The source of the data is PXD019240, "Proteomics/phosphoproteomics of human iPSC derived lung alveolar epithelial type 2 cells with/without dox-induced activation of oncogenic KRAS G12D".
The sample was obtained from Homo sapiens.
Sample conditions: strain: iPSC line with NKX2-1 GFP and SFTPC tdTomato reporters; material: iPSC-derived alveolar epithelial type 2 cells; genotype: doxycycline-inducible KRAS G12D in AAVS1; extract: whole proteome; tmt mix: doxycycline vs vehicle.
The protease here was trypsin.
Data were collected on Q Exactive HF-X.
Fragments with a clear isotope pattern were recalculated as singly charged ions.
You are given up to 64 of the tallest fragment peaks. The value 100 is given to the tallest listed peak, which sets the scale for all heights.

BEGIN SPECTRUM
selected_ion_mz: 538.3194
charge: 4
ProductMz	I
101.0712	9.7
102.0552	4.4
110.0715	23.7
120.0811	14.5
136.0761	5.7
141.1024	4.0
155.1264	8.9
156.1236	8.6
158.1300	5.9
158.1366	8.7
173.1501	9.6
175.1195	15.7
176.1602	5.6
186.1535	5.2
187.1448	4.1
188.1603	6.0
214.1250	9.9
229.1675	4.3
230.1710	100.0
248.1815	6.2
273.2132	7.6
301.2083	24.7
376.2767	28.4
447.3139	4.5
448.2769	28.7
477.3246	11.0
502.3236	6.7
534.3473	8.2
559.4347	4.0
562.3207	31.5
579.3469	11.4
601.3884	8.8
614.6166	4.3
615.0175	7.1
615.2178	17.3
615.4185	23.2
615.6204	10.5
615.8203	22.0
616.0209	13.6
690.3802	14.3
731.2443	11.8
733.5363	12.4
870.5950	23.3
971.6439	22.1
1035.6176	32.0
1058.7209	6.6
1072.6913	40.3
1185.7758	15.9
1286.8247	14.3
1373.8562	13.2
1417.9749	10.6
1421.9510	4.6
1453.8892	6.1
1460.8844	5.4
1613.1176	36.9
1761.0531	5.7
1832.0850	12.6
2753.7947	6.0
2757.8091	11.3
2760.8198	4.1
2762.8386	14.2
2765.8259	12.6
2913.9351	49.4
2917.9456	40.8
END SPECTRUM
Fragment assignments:
376.2767  y1 +K[TMT6plex]
733.5363  y2 +K[TMT6plex]
870.5950  y3 +H
971.6439  y4 +T
1072.6913  y5 +T
1185.7758  y6 +L
1286.8247  y7 +T
1373.8562  y8 +S
1460.8844  y9 +S
301.2083  b1 +[TMT6plex]-A
448.2769  b2 +F
562.3207  b3 +N
690.3802  b4 +Q
477.3246  y4-18^2
273.2132  a1
101.0712  imm(Q)
110.0715  imm(H)
120.0811  imm(F)
230.1710  intact tag
Best candidate: [TMT6plex]-AFNQSSTLTTHK[TMT6plex]K[TMT6plex] (0.99)
PTMs: a TMT 6/10/11-plex tag on the N-terminus, a TMT 6/10/11-plex tag on K12 and a TMT 6/10/11-plex tag on K13 | Theoretical neutral mass: 2149.2464 Da | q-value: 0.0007 | Organism: Homo sapiens | Observed mass: 2149.248 Da